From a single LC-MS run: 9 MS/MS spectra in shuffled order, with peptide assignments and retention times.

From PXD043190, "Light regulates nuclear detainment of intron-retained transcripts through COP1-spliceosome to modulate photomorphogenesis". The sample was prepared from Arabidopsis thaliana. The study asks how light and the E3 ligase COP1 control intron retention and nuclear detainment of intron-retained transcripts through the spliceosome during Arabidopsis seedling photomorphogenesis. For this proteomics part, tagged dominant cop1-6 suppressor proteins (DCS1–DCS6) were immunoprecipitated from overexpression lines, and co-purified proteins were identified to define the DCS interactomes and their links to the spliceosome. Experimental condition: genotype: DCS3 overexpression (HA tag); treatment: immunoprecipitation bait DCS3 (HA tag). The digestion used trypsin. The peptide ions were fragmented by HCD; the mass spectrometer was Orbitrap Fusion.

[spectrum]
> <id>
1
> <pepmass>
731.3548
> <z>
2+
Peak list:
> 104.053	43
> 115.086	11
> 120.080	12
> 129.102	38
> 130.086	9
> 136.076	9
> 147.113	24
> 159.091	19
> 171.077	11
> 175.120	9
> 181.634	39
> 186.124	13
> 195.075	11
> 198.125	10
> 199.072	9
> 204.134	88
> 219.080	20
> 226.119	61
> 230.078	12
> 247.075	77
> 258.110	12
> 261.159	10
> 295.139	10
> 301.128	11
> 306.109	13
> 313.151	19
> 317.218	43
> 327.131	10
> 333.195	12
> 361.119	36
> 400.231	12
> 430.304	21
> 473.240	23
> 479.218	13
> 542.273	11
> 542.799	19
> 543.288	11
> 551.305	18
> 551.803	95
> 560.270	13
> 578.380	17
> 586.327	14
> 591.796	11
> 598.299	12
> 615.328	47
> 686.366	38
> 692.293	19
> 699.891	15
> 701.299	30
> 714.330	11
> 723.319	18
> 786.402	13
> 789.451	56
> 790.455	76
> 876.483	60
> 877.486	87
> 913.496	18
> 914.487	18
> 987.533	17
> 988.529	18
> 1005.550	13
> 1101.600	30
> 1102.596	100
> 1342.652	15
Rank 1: MDNPQSPDFLLGK
ID confidence: 99%
Other contenders: n/a
Annotated peaks:
y1 147.113
y2 204.134
y3 317.218
y4 430.304
y7 789.451
y8 876.483
y10 1101.600
y10(2+) 551.305
b2 247.075
b3 361.119
y1-18 129.102
y1-17 130.086
y2-18 186.124
a2 219.080
int. PQS-18 295.139
int. PQS 313.151
int. DNP 327.131
int. PDFL 473.240
int. PDFLL 586.327
M immonium 104.053
F immonium 120.080
RT (min): 78.3

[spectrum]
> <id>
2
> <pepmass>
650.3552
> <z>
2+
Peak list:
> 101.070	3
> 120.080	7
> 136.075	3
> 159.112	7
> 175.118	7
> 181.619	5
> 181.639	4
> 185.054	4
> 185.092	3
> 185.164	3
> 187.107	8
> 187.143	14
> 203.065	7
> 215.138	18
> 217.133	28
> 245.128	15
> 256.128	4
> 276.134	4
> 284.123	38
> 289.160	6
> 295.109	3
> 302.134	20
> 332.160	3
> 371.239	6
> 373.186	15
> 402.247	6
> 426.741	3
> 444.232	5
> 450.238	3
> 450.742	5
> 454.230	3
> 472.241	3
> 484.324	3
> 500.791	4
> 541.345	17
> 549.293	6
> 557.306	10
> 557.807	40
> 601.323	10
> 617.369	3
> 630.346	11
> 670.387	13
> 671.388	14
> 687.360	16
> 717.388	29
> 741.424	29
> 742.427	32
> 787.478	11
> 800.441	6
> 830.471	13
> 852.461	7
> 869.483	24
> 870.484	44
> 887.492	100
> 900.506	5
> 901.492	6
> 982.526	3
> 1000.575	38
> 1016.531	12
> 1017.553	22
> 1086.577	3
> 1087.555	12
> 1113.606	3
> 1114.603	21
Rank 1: VSPFQAEGLRPV
ID confidence: 99%
Other contenders: n/a
Annotated peaks:
y2 215.138
y3 371.239
y4 484.324
y5 541.345
y6 670.387
y7 741.424
y8 869.483
y10 1113.606
y10(2+) 557.306
b2 187.107
y8-17 852.461
a2 159.112
Q immonium 101.070
F immonium 120.080
RT (min): 74.2

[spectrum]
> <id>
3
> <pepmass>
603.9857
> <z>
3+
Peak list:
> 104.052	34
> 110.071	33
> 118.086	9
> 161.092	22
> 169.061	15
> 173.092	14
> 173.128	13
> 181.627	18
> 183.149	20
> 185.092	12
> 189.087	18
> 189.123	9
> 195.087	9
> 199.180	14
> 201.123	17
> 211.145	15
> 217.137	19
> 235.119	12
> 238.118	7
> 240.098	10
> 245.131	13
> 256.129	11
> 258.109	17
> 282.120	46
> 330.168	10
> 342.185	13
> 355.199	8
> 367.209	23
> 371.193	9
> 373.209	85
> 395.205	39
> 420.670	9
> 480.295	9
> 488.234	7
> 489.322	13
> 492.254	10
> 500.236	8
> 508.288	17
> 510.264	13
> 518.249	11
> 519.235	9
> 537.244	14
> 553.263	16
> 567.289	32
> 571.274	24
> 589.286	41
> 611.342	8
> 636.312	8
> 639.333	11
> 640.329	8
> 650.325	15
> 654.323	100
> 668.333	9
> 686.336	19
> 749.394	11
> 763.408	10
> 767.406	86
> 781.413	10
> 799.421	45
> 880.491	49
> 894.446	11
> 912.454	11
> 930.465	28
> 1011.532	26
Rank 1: TSSLEAPIMLLSGHPSAV
ID confidence: 99%
Other contenders: n/a
Annotated peaks:
y1 118.086
y2 189.123
y4 373.209
y5 510.264
y6 567.289
y7 654.323
y8 767.406
y9 880.491
y10 1011.532
y12(2+) 611.342
b2 189.087
b5 518.249
b6 589.286
b7 686.336
b8 799.421
b9 930.465
y4-18 355.199
y5-18 492.254
y7-18 636.312
y8-18 749.394
b3-18 258.109
b4-18 371.193
b5-18 500.236
b6-18 571.274
b7-18 668.333
b8-18 781.413
b9-18 912.454
a2 161.092
int. SL-28 173.128
int. PI-28 183.149
int. PS 185.092
int. GH 195.087
int. SL 201.123
int. PI 211.145
int. IM-28 217.137
int. HP 235.119
int. PSA-18 238.118
int. IM 245.131
int. PSA 256.129
int. SGH 282.120
int. SLE 330.168
int. PIM 342.185
int. LSGH 395.205
M immonium 104.052
H immonium 110.071
RT (min): 107.1

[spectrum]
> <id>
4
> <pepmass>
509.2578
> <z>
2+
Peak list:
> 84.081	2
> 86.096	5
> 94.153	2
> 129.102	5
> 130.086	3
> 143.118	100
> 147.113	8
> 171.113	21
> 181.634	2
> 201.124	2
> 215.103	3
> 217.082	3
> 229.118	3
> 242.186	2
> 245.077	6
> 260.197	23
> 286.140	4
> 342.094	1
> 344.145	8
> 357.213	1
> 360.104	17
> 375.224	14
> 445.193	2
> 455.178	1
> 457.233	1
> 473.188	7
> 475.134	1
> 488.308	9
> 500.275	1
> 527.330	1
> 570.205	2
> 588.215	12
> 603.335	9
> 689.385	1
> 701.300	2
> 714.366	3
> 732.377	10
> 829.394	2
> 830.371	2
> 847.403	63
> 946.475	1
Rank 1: AVDEDIDLK
ID confidence: 99%
Other contenders: n/a
Annotated peaks:
y1 147.113
y2 260.197
y3 375.224
y4 488.308
y5 603.335
y6 732.377
y7 847.403
y8 946.475
b2 171.113
b3 286.140
y1-18 129.102
y1-17 130.086
y2-18 242.186
y3-18 357.213
y6-18 714.366
y7-18 829.394
y7-17 830.371
a2 143.118
int. DI-28 201.124
int. VD 215.103
int. DE-28 217.082
int. DI 229.118
int. DE 245.077
int. DED-18 342.094
int. VDE 344.145
int. DED 360.104
int. DIDL 457.233
int. DEDI 473.188
K-17 immonium 84.081
L/I immonium 86.096
RT (min): 42.8

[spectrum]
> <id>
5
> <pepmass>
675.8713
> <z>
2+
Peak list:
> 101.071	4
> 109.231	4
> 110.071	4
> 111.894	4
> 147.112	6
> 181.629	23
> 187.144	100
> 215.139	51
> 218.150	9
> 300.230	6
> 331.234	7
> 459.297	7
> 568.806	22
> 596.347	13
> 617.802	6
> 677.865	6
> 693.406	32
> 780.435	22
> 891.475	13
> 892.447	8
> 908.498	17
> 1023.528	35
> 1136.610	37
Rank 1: TILDQSPHQLAK
ID confidence: 99%
Other contenders: n/a
Annotated peaks:
y1 147.112
y2 218.150
y3 331.234
y4 459.297
y5 596.347
y6 693.406
y7 780.435
y8 908.498
y9 1023.528
y10 1136.610
y10(2+) 568.806
b2 215.139
b8 892.447
y8-17 891.475
a2 187.144
a3 300.230
Q immonium 101.071
H immonium 110.071
RT (min): 52.0

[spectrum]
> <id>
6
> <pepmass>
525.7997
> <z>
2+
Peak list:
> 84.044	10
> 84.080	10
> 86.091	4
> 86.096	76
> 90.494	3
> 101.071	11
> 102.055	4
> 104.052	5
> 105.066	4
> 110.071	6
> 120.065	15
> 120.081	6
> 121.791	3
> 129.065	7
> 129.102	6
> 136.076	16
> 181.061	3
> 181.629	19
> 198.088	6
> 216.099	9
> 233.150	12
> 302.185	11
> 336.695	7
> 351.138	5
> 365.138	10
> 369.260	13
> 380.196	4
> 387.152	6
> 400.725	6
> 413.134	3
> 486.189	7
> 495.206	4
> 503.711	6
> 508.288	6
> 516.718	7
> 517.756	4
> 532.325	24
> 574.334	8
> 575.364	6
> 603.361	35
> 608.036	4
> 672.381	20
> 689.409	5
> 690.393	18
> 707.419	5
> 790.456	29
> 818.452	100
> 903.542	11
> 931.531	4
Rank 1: RVIYASQIT
ID confidence: 99%
Other contenders: n/a
Annotated peaks:
y1 120.065
y2 233.150
b3 369.260
b4 532.325
b5 603.361
b5(2+) 302.185
b6 690.393
b7 818.452
b8 931.531
y1-18 102.055
b6-18 672.381
b6-18(2+) 336.695
b7-18(2+) 400.725
a5 575.364
a7 790.456
a8 903.542
int. SQ-18 198.088
int. SQ 216.099
Q-17 immonium 84.044
L/I immonium 86.096
Q immonium 101.071
Y immonium 136.076
RT (min): 41.4

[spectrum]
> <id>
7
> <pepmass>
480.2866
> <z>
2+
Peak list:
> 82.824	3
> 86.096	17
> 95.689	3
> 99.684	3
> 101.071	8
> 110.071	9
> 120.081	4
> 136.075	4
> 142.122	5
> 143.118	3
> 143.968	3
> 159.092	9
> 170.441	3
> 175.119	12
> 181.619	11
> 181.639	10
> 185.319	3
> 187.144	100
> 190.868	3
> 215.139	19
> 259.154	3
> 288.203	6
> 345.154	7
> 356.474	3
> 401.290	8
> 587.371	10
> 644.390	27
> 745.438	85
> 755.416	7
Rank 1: TLTGWLLR
ID confidence: 99%
Other contenders: n/a
Annotated peaks:
y1 175.119
y2 288.203
y3 401.290
y4 587.371
y5 644.390
y6 745.438
b2 215.139
a2 187.144
int. TGW 345.154
L/I immonium 86.096
W immonium 159.092
RT (min): 87.9

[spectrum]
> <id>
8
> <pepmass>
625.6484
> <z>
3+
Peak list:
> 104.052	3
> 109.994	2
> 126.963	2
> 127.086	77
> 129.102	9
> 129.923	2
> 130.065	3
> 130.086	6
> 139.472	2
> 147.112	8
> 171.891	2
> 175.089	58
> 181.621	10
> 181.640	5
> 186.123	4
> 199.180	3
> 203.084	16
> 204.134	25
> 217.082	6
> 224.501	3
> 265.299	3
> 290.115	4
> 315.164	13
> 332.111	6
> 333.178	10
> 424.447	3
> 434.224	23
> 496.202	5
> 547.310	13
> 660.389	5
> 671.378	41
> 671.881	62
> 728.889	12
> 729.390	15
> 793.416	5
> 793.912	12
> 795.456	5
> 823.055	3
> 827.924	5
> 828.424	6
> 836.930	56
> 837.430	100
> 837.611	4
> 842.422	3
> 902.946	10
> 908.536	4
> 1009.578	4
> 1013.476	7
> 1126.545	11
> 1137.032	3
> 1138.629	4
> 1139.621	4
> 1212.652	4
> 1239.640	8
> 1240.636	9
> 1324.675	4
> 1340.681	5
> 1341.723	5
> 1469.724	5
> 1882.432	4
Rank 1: AMSEDPIREWILTEGK
ID confidence: 99%
Other contenders: n/a
Annotated peaks:
y1 147.112
y2 204.134
y3 333.178
y4 434.224
y5 547.310
y6 660.389
y11(2+) 671.378
y12(2+) 728.889
y13(2+) 793.416
y14(2+) 836.930
b2 203.084
b3 290.115
y1-18 129.102
y1-17 130.086
y2-18 186.123
y3-18 315.164
y14-18(2+) 827.924
y14-17(2+) 828.424
a2 175.089
int. SE 217.082
int. SED 332.111
M immonium 104.052
y11(2+) iso1 671.881
y12(2+) iso1 729.390
y14(2+) iso1 837.430
RT (min): 95.8

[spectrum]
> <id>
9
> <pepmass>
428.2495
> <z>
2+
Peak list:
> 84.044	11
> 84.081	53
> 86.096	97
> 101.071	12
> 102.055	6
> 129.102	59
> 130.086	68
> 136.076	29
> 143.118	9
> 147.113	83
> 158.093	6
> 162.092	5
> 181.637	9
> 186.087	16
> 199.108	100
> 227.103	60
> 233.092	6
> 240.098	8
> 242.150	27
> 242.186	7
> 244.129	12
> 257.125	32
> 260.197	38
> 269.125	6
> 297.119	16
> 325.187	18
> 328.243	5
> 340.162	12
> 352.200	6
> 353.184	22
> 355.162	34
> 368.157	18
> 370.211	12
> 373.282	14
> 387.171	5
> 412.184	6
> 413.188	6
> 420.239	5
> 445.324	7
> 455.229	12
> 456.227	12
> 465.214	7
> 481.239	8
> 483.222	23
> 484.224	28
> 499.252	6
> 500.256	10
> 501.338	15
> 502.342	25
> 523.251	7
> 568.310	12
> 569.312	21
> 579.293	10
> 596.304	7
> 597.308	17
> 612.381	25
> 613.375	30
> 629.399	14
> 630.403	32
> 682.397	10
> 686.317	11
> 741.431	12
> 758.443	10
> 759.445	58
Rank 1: PEQGALLK
ID confidence: 99%
Other contenders: n/a
Annotated peaks:
y1 147.113
y2 260.197
y3 373.282
y5 501.338
y6 629.399
y7 758.443
b2 227.103
b3 355.162
b4 412.184
b5 483.222
b6 596.304
y1-18 129.102
y1-17 130.086
y2-18 242.186
b5-18 465.214
a2 199.108
a5 455.229
a6 568.310
int. QG-28 158.093
int. QG 186.087
int. GAL 242.150
int. QGA 257.125
int. QGAL 370.211
E-18 immonium 84.044
K-17 immonium 84.081
L/I immonium 86.096
Q immonium 101.071
E immonium 102.055
RT (min): 24.3